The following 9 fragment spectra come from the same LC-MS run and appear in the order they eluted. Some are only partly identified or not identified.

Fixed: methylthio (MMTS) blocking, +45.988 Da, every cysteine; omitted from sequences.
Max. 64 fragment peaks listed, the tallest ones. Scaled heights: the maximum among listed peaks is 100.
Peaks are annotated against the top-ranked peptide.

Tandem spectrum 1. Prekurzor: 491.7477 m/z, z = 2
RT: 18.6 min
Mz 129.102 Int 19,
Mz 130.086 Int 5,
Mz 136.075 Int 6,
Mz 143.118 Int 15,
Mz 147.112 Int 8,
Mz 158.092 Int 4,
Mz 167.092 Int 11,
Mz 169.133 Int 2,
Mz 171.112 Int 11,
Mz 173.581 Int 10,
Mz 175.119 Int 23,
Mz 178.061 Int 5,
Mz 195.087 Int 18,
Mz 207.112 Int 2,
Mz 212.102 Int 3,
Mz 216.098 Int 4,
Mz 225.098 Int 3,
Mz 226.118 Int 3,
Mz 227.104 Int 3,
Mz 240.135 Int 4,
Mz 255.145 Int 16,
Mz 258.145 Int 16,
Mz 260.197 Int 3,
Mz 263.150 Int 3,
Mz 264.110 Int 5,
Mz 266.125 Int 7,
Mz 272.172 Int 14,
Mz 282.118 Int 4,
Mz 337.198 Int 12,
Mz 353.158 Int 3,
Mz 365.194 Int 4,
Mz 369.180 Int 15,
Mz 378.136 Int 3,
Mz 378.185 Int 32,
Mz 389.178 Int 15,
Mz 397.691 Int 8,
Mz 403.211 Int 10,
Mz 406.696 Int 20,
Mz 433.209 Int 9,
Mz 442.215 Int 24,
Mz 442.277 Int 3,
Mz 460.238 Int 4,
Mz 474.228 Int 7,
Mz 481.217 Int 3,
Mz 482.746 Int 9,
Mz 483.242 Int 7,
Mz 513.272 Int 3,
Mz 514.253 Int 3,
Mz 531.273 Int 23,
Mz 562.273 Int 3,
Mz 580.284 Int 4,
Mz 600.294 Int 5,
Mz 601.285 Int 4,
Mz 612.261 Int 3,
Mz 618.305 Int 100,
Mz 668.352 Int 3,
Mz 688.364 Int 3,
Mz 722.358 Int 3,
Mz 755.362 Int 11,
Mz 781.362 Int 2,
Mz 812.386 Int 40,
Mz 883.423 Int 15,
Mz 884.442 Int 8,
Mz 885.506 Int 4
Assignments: y1 +R 175.12; y2 +P 272.17; y3 +M 403.21; y4 +Q 531.27; y5 +S 618.31; y6 +H 755.36; y6++ 378.19; y7 +G 812.39; y7++ 406.70; y8 +A 883.42; y8++ 442.22; b2 +VA 171.11; b4 +GH 365.19; b6 +SQ 580.28; y1-NH3 158.09; y2-NH3 255.15; y5-H2O 600.29; y6-H2O++ 369.18; y7-H2O++ 397.69; y8-H2O++ 433.21; b6-H2O 562.27; a2 143.12; a4 337.20; precursor-H2O++ 482.75; internal GH-CO 167.09; internal GH 195.09; internal SQ 216.10; internal HS 225.10; internal GHS-H2O 264.11; internal AGH 266.13; internal GHS 282.12; internal HSQ 353.16
Top candidate: VAGHSQMPR (very high)
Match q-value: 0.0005

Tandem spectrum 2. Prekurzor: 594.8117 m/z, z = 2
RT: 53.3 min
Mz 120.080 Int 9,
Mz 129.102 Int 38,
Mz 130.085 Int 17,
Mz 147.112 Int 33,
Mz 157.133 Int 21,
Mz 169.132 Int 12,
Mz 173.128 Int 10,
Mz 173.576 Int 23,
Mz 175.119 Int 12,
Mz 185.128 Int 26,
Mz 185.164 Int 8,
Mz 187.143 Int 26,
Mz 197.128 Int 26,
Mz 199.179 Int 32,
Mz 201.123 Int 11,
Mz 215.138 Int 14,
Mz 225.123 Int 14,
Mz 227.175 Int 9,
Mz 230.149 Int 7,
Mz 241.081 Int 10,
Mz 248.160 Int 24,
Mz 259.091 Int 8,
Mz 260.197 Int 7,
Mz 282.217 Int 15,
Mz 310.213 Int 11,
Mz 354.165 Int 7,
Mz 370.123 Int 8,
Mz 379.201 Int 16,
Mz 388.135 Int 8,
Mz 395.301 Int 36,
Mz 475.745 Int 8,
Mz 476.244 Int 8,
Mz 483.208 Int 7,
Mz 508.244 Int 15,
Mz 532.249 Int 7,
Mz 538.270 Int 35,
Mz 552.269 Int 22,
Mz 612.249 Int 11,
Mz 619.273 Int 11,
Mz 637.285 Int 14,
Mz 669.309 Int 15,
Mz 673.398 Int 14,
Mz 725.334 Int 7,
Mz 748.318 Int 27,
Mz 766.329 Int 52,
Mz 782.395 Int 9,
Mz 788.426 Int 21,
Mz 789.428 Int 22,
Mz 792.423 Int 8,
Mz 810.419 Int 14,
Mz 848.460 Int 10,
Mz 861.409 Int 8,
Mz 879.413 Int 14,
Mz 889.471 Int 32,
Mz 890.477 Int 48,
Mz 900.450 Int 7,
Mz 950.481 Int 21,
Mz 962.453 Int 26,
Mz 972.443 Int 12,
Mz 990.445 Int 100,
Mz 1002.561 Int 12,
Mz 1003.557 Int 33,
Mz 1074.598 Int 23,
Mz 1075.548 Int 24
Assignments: y1 +K 147.11; y2 +T 248.16; y3 +M 379.20; y4 +E 508.24; y5 +E 637.29; y6 +E 766.33; y7 +L 879.41; y8 +T[Dehydrated] 962.45; y9++ +I 538.27; b2 +LI 227.18; b3 +T[Dehydrated] 310.21; b7 810.42; y1-H2O 129.10; y1-NH3 130.09; y2-H2O 230.15; y5-H2O 619.27; y6-H2O 748.32; y7-H2O 861.41; a2 199.18; a3 282.22; internal EEE-H2O 370.12; internal EEE 388.14
Top candidate: LIT[Dehydrated]LEEEMTK (high)
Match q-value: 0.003

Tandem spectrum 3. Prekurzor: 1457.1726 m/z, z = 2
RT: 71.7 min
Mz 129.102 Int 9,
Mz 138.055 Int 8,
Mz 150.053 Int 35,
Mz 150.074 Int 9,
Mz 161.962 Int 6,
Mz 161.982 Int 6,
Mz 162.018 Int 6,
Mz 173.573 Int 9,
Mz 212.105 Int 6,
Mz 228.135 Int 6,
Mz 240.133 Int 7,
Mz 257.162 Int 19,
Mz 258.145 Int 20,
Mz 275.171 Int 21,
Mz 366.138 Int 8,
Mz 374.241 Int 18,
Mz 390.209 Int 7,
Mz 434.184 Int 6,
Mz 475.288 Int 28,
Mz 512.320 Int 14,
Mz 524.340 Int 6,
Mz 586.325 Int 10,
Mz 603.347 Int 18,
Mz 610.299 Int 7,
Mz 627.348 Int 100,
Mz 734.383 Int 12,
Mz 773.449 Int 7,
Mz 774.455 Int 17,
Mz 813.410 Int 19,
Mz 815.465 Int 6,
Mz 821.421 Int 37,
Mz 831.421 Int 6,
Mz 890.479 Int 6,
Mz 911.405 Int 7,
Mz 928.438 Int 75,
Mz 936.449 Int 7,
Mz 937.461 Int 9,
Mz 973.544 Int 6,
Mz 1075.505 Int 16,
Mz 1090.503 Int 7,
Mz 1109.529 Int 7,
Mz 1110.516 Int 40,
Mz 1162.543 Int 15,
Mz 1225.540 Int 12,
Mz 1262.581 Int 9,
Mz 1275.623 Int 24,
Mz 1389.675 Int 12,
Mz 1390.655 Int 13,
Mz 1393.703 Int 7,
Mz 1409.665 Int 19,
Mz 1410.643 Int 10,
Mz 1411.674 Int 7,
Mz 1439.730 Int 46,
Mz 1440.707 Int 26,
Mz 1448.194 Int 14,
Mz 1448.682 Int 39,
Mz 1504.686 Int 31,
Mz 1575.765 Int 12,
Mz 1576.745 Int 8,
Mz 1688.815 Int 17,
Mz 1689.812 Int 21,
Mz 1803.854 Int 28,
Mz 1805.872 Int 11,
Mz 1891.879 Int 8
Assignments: y2 +QK 275.17; y3 +V 374.24; y4 +T 475.29; y5 +Q 603.35; y6 +M 734.38; y7 +S 821.42; y8 +N[Deamidated] 936.45; y10 +SS 1110.52; y11 +D 1225.54; y13 +AL 1409.67; b4 512.32; b5 +D 627.35; b7 +GE 813.41; b8 +D 928.44; b9 +F 1075.51; b10 +S 1162.54; b11 +L 1275.62; b12 +N 1389.68; b13 +D 1504.69; b15 +AL 1688.82; b16 +D 1803.85; y1-H2O 129.10; y2-H2O 257.16; y2-NH3 258.15; y5-NH3 586.33; b8-NH3 911.41; internal LN 228.14; b15 isotope 1689.81
Top candidate: RLLEDGEDFSLNDALDSSN[Deamidated]SMQTVQK (very high)
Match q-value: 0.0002

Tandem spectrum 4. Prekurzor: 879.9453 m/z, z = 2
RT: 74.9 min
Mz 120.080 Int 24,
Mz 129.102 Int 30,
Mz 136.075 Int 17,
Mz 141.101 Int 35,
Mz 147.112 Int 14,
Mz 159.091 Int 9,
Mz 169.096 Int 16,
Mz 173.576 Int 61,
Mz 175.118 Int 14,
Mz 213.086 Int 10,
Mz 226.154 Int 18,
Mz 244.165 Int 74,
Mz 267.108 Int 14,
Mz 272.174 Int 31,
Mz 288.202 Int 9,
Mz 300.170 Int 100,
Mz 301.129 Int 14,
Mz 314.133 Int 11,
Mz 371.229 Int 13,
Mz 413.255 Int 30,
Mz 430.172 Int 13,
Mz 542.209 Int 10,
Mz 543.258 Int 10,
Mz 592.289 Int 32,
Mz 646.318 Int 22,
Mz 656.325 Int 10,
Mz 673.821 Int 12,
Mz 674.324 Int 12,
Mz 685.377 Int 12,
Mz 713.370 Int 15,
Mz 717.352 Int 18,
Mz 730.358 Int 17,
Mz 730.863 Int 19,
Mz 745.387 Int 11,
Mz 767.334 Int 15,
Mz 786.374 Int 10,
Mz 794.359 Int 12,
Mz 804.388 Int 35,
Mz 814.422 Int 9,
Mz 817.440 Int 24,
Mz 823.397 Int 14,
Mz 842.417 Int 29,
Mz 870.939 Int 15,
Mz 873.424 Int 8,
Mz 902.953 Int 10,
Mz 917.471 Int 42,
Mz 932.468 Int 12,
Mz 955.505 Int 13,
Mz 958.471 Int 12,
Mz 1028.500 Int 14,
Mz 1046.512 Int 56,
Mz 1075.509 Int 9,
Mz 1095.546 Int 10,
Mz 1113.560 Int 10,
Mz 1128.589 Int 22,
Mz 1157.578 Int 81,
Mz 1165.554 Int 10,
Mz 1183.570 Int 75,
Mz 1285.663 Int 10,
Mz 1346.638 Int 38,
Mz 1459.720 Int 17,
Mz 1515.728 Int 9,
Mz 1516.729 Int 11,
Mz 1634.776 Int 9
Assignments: y1 +K 147.11; y2 +P 244.17; y6 646.32; y7 +A 717.35; y8 +S 804.39; y9 +L 917.47; y10 +E 1046.51; y11 +H 1183.57; y11++ 592.29; y12 +Y 1346.64; y12++ 673.82; y13 +L 1459.72; y13++ 730.36; y14++ +W 823.40; b2 +LW 300.17; b3 +L 413.26; b5 +YH 713.37; b6 +E 842.42; b7 +L 955.51; b9 +SA 1113.56; b13 1515.73; y1-H2O 129.10; y2-H2O 226.15; y8-H2O 786.37; y10-H2O 1028.50; y11-H2O 1165.55; b9-H2O 1095.55; a2 272.17; a5 685.38; a6 814.42; precursor-H2O++ 870.94; internal HE 267.11; internal YH 301.13; internal YHE 430.17; internal LYHE 543.26; imm(F) 120.08; imm(Y) 136.08; imm(W) 159.09; y12++ isotope 674.32; y13++ isotope 730.86; b13 isotope 1516.73
Top candidate: LWLYHELSAFN[Ammonia-loss]GTPK (moderate)

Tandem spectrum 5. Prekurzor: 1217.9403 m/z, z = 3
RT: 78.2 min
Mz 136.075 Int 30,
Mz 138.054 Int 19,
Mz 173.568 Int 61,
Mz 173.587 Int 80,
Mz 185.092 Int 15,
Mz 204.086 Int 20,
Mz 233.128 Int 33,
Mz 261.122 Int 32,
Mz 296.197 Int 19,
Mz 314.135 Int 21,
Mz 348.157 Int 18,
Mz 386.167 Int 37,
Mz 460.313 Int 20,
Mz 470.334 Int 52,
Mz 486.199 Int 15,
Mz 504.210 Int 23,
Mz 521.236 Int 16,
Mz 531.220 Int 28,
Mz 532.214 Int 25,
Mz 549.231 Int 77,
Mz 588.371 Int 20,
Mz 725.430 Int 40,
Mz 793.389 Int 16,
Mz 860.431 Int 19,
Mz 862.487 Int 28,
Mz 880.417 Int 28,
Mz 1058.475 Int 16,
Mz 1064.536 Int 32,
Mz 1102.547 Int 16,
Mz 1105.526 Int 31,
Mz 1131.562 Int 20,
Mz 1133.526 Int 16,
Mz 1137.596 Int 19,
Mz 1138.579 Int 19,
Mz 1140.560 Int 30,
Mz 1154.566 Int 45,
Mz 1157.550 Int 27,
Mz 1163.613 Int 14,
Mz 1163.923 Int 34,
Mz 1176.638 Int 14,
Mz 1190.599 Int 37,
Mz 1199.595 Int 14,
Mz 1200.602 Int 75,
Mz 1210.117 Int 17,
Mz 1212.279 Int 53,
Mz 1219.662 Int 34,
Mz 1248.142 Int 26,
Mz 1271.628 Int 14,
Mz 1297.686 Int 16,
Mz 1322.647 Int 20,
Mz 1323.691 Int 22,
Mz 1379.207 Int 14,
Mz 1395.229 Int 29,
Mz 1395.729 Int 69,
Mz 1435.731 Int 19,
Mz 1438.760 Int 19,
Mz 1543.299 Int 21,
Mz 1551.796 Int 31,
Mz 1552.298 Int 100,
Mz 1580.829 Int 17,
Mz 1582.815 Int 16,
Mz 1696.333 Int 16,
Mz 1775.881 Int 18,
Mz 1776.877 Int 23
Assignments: y4 460.31; y5 +Q 588.37; y6 +H 725.43; y7 +H 862.49; y13 1582.82; y14++ +H 860.43; y15 +G 1776.88; y21++ 1248.14; y22++ +V 1297.69; y24++ +PV 1395.73; y27++ +PES 1552.30; y30++ +SSN 1696.33; b2 +YP 261.12; b3 +S 348.16; b5 +SN 549.23; b10 1058.48; b11 +V 1157.55; y12-H2O 1435.73; y15-NH3++ 880.42; y27-H2O++ 1543.30; b5-H2O 531.22; b5-NH3 532.21; a2 233.13; a5 521.24; precursor-NH3+++ 1212.28; internal PS 185.09; internal PVV 296.20; internal PES 314.14; internal PSSN 386.17; imm(Y) 136.08
Top candidate: YPSSNPESPVVILYSEIGHEEFSN[Deamidated]IHHQLISK (low); alternatively YPSSNPESPVVILYSEIGHEEFSNIHHQLISK selected as M+1 (very low)
Either deamidation, or the instrument picked a heavier isotope.

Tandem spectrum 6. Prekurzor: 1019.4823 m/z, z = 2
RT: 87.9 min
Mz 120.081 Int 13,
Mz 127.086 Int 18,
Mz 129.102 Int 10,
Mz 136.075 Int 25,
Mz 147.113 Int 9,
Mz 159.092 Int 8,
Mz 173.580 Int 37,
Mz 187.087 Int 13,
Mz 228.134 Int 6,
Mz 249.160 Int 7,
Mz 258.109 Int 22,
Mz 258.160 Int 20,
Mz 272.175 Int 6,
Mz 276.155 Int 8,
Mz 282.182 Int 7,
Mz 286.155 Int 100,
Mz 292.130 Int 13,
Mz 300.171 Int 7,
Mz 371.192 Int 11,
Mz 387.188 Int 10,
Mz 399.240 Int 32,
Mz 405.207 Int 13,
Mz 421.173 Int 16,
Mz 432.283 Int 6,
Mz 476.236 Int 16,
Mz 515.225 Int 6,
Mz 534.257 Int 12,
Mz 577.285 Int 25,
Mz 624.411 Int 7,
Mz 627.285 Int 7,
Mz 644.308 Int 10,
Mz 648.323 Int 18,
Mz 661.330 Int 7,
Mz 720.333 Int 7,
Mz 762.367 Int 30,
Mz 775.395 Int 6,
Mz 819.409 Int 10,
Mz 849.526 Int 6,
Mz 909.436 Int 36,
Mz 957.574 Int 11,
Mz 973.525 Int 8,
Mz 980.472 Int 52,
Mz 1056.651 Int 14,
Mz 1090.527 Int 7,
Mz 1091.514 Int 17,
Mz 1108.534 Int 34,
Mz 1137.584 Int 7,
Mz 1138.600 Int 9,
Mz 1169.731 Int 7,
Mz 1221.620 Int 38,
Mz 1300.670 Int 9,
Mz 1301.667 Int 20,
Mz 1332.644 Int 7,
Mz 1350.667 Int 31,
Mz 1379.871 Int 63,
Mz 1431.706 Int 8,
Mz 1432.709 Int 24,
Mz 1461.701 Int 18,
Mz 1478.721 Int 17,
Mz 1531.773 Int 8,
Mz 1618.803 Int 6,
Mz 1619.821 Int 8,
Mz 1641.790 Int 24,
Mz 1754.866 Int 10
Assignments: y1 +K 147.11; y10 1137.58; y11 +Y 1300.67; y12 +M 1431.71; b3 +AGE 258.11; b4 +Y 421.17; y1-H2O 129.10; imm(F) 120.08; imm(Y) 136.08
Top candidate: AGEYSVMYDGFNTFT[Dehydrated]ILK (very low); alternatively AGEYSVMYDGFNT[Dehydrated]FTILK (very low); alternatively AGEYSVMYD[Dehydrated]GFNTFTILK (very low)
The site of the modification is ambiguous.

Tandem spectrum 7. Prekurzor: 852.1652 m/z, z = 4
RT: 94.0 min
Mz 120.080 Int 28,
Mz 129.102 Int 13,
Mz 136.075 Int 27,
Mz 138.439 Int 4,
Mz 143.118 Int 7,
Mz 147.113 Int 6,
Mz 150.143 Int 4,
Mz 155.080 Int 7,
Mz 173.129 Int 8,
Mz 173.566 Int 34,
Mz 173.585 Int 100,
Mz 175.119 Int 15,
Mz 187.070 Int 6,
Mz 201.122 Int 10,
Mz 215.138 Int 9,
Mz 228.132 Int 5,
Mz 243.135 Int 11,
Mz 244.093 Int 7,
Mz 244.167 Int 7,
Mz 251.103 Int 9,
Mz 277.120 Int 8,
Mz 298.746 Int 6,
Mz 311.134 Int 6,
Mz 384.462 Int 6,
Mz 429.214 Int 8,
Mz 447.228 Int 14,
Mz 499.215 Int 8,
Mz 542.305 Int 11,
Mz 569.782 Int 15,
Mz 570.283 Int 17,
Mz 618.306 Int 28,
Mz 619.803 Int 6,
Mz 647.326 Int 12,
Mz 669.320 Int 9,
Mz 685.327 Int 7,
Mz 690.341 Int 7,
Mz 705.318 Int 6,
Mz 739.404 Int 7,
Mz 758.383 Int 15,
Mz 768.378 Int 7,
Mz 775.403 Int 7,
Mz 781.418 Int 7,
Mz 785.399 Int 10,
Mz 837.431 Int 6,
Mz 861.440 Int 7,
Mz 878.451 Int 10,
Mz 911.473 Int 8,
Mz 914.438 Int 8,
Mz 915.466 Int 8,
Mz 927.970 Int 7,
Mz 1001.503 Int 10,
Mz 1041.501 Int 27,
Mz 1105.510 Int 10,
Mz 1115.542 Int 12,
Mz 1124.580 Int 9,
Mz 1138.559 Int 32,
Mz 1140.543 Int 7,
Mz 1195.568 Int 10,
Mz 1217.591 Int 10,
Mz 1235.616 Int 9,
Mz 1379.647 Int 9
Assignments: y1 +R 175.12; y6 758.38; y9 +PAD 1041.50; y10 +P 1138.56; y10++ 569.78; y11 +P 1235.62; y11++ 618.31; y13 +SG 1379.65; y13++ 690.34; b2 +SY 251.10; b11 1195.57; y11-H2O 1217.59; internal YVPS 447.23; internal PSQAD 499.22; imm(F) 120.08; imm(Y) 136.08; y10++ isotope 570.28
Top candidate: SYIEGYVPSQADVAVFEAVSGPPPADLCHALR selected as M+1 (high)
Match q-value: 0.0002

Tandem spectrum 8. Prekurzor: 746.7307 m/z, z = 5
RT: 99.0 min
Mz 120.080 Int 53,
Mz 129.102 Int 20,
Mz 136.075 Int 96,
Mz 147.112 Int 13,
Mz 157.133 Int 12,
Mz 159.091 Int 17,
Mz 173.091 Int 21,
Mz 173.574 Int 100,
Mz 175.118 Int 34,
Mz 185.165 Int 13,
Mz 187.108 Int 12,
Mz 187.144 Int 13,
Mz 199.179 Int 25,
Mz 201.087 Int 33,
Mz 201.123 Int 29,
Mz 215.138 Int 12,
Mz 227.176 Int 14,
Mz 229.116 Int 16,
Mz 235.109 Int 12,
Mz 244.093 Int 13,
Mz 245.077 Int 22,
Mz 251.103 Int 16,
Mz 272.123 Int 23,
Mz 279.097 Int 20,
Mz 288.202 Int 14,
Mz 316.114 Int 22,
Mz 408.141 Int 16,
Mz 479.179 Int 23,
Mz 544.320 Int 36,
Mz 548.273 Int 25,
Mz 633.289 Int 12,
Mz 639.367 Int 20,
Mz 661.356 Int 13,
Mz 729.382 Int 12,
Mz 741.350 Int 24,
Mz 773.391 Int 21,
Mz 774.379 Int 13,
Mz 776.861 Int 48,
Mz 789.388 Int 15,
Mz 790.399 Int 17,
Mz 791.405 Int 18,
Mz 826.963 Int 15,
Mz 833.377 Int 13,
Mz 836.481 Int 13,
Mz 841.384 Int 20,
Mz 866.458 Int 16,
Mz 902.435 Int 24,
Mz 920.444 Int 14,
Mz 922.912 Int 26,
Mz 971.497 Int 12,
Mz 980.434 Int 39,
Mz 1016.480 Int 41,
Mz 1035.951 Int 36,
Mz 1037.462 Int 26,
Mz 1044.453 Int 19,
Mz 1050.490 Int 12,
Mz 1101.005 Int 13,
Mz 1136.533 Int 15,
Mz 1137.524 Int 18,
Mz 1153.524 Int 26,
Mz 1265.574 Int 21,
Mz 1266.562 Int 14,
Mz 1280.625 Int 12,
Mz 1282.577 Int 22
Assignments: y1 +R 175.12; y2 +I 288.20; y4 +QQ 544.32; y6 +ND 773.39; y7 +E 902.44; y8 +N 1016.48; y9 +H 1153.52; y10 +E 1282.58; y12++ +AQ 741.35; y13++ +A 776.86; y14++ +E 841.38; y15++ +Y 922.91; y16++ +D 980.43; y17++ +Q 1044.45; y18++ +I 1101.01; y19++ +A 1136.53; b2 +AE 201.09; b3 +A 272.12; b5 +YL 548.27; b6 +I 661.36; b7 +E 790.40; b9 +EM 1050.49; y10-NH3 1265.57; y10-NH3++ 633.29; y17-NH3++ 1035.95; a2 173.09; internal LI-CO 199.18; internal LI 227.18; internal AY 235.11; internal QD 244.09; internal DE 245.08; internal YD-CO 251.10; internal YD 279.10; internal DEA 316.11; internal YDE 408.14; internal YDEA 479.18; imm(Y) 136.08; b7 isotope 791.41
Top candidate: AEAYLIEEMYDEAIQDYEAAQEHNENDQQIR selected as M+1 (very high)
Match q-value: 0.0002

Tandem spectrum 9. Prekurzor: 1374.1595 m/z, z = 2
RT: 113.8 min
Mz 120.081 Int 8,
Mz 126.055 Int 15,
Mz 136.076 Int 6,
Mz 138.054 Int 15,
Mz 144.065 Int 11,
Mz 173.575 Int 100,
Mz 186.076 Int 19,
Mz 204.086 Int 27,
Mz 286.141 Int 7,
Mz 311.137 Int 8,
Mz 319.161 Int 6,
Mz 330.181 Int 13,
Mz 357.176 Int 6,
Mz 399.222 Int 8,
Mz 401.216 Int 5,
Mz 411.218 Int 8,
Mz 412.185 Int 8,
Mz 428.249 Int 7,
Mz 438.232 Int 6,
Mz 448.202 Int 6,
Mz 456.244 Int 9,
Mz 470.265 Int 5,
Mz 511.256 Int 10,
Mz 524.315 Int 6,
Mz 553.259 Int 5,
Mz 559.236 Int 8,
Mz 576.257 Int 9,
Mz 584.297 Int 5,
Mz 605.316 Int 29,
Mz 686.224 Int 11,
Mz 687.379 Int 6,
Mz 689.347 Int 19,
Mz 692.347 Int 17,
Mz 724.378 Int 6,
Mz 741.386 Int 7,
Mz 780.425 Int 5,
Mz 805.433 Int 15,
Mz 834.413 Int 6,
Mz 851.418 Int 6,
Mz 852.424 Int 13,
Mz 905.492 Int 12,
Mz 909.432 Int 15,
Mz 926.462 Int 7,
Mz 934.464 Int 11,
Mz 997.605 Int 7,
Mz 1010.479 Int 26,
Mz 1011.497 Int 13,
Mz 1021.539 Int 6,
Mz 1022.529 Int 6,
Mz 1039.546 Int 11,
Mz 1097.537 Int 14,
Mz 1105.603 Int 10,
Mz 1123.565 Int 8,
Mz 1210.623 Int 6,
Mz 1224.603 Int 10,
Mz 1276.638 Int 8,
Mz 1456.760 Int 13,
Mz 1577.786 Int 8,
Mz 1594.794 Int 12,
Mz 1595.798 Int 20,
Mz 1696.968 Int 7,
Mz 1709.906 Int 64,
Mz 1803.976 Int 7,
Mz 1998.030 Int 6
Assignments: y3 +YQK 438.23; b6 692.35; b7 +L 805.43; b8 +E 934.46; b9 +Y 1097.54; b10 +I 1210.62; imm(F) 120.08; imm(Y) 136.08
Top candidate: DMAKVFLEYIQPKDPSNGQM[Oxidation]YQK selected as M+1 (very low); alternatively DMAKVFLEYIQP[Oxidation]KDPSNGQMYQK selected as M+1 (very low); alternatively DMAKVFLEYIQPKDP[Oxidation]SNGQMYQK selected as M+1 (very low)
The site of the modification is ambiguous.

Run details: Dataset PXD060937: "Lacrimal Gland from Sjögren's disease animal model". Sample: Mus musculus. The study compares the lacrimal gland proteome of a mouse model of Sjögren's disease and aqueous-deficient dry eye with wild-type control mice. Lacrimal glands from 38-week-old male NOD-derived NOR/LtJ mice and age- and sex-matched BALB/c controls were analysed by label-free quantitative proteomics. Sample details: material: lacrimal gland; strain: BALB/c; health: healthy control; time: 38 weeks of age; extract: urea lysate, S-Trap tryptic digest. The proteins were cleaved with trypsin. Measured on Orbitrap Fusion ETD (HCD).